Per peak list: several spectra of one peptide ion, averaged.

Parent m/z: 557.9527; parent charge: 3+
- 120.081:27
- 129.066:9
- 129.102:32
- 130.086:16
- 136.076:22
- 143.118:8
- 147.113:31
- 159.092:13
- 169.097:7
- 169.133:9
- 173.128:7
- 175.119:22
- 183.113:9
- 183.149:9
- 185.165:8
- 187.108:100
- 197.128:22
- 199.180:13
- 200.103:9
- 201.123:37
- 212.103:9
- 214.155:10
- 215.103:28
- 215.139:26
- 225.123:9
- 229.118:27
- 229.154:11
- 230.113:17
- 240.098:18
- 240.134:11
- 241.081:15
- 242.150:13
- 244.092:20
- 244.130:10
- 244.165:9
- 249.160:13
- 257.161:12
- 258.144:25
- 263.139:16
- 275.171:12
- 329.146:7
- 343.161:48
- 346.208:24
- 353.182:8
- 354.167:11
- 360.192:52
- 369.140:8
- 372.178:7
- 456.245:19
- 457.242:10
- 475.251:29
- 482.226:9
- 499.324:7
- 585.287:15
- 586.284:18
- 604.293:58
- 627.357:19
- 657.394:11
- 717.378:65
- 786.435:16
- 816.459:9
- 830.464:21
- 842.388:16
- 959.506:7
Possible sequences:
- DVQLEQELLEEAQK 99%
Mods: none; Formula: C71H118N18O28; Monoisotopic mass: 1670.8363 Da; Cleavages seen: 12 of 13; Protein's organism: Escherichia coli
Peak annotations: y1-H2O 129.102 | y1-NH3 130.086 | y1 147.113 | a2 187.108 | int(AQ) 200.103 | int(QL-CO) 214.155 | b2 215.103 | int(QL) 242.150 | y2-H2O 257.161 | y2-NH3 258.144 | y2 275.171 | int(EAQ) 329.146 | b3 343.161 | y3 346.208 | int(LEE-H2O) 354.167 | int(LEE) 372.178 | b4 456.245 | y4-H2O 457.242 | y4 475.251 | b5 585.287 | y5-H2O 586.284 | y5 604.293 | y6 717.378 | y7 830.464 | b7 842.388 | y8 959.506

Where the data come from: Organism of origin: Escherichia coli. Dissociation method: HCD.